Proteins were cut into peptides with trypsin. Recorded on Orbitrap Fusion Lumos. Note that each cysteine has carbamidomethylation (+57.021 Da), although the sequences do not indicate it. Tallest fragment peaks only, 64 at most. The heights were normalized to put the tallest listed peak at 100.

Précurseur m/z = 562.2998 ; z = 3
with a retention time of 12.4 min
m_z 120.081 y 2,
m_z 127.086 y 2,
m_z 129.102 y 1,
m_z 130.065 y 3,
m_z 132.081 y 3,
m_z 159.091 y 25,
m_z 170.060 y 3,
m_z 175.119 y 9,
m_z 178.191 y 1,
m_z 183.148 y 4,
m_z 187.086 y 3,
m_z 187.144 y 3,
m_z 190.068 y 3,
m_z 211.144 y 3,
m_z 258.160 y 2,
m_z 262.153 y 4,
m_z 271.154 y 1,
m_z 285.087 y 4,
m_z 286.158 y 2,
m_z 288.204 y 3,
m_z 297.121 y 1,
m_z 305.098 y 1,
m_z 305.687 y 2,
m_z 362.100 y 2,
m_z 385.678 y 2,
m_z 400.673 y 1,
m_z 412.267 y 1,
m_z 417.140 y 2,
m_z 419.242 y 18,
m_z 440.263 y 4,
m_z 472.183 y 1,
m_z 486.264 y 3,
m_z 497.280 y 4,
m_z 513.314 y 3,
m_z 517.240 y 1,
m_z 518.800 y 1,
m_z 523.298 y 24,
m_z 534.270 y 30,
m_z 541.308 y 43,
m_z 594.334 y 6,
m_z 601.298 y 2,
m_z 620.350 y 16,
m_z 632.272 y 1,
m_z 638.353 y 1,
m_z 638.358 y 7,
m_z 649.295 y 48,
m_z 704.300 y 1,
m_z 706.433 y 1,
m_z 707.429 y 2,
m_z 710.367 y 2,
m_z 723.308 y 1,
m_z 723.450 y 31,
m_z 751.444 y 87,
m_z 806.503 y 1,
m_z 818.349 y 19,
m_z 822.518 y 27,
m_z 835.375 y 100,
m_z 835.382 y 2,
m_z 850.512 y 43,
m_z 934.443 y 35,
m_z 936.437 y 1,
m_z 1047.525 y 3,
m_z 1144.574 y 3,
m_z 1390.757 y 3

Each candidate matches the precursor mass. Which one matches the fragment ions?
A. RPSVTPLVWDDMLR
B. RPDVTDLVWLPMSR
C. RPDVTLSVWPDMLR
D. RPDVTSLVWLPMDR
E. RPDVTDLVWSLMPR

Candidate A. Looking at matched b and y ions, we get 16 for A, 2 for B, 4 for C, 1 for D and 1 for E.

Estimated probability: 0.99
Fragment annotation:
m/z 175.119: y1+
m/z 288.204: y2+
m/z 419.242: y3+
m/z 534.270: y4+
m/z 649.295: y5+
m/z 835.375: y6+
m/z 934.443: y7+
m/z 1047.525: y8+
m/z 1144.574: y9+
m/z 440.263: b4+
m/z 541.308: b5+
m/z 271.154: b5++
m/z 638.358: b6+
m/z 751.444: b7+
m/z 850.512: b8+
m/z 518.800: b9++
m/z 517.240: y4-NH3+
m/z 632.272: y5-NH3+
m/z 818.349: y6-NH3+
m/z 523.298: b5-H2O+
m/z 262.153: b5-H2O++
m/z 620.350: b6-H2O+
m/z 412.267: a4+
m/z 513.314: a5+
m/z 723.450: a7+
m/z 822.518: a8+
m/z 183.148: int(PL-CO)
m/z 211.144: int(PL)
m/z 362.100: int(DDM)
m/z 417.140: int(WDD)
m/z 159.091: imm(W)